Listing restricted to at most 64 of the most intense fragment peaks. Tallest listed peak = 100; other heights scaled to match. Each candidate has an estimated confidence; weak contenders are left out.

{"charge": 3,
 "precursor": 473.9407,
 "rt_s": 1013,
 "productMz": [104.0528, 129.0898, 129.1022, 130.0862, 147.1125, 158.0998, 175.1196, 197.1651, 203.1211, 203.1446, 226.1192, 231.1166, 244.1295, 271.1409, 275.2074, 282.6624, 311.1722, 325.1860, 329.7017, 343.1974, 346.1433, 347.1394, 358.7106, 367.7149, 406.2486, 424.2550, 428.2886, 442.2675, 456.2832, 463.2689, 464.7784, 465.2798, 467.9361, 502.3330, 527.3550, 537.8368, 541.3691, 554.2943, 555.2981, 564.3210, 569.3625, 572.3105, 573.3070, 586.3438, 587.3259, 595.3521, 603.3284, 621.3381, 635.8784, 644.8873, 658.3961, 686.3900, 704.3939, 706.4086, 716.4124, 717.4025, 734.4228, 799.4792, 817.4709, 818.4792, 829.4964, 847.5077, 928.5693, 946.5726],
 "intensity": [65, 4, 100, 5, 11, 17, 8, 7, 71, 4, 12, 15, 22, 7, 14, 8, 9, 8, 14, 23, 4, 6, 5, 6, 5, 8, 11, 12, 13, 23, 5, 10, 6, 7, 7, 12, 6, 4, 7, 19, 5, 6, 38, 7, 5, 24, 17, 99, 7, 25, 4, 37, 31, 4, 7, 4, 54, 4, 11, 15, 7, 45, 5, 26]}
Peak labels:
| m/z | ion |
|---|---|
| 129.1022 | y1-H2O |
| 621.3381 | y6 |
| 203.1211 | a2 |
| 104.0528 | imm. M |
| 734.4228 | y7 |
| 847.5077 | y8 |
| 573.3070 | b5 |
| 686.3900 | b6 |
| 946.5726 | y9 |
| 644.8873 | y12(2+) |
| 595.3521 | y11(2+) |
| 463.2689 | y4 |
| 343.1974 | internal-VDK |
| 244.1295 | internal-DK |
| 564.3210 | y5 |
| 603.3284 | y6-H2O |
| 231.1166 | b2 |
| 275.2074 | y2 |
| 456.2832 | internal-DKVI |
| 442.2675 | internal-VDKV |
| 537.8368 | y10(2+) |
| 147.1125 | y1 |
| 465.2798 | y9-NH3(2+) |
| 311.1722 | y6(2+) |
| 424.2550 | y8(2+) |
| 282.6624 | y5(2+) |
| 555.2981 | b5-H2O |
| 716.4124 | y7-H2O |
| 586.3438 | y11-H2O(2+) |
| 829.4964 | y8-H2O |
| 635.8784 | y12-H2O(2+) |
| 367.7149 | y7(2+) |
| 347.1394 | internal-GTGM |
| 467.9361 | precursor-H2O(3+) |
| 130.0862 | y1-NH3 |
| 406.2486 | y3 |
| 358.7106 | y7-H2O(2+) |
| 928.5693 | y9-H2O |
| 658.3961 | a6 |
| 346.1433 | b3 |
| 799.4792 | b7 |
| 717.4025 | y7-NH3 |
Peptide: MVDKVILGTGMKK (prob. 0.99)
Molecular formula: C62H114N16O17S2
Mass error: +0.9 ppm
Matched intensity: 82%
Bond coverage: 12 of 12
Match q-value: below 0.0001
Protein match: Cytidyltransferase-related domain protein (Amuc_1591, B2ULM4)
Taxon: Akkermansia muciniphila

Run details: Organism(s): Akkermansia muciniphila ATCC BAA-835. The sample: strain: MucT (ATCC BAA-835); material: cells; medium: basal medium; treatment: vehicle control; time: 21 h. Digest: trypsin. MS instrument: Orbitrap Exploris 480 | fragmentation: HCD.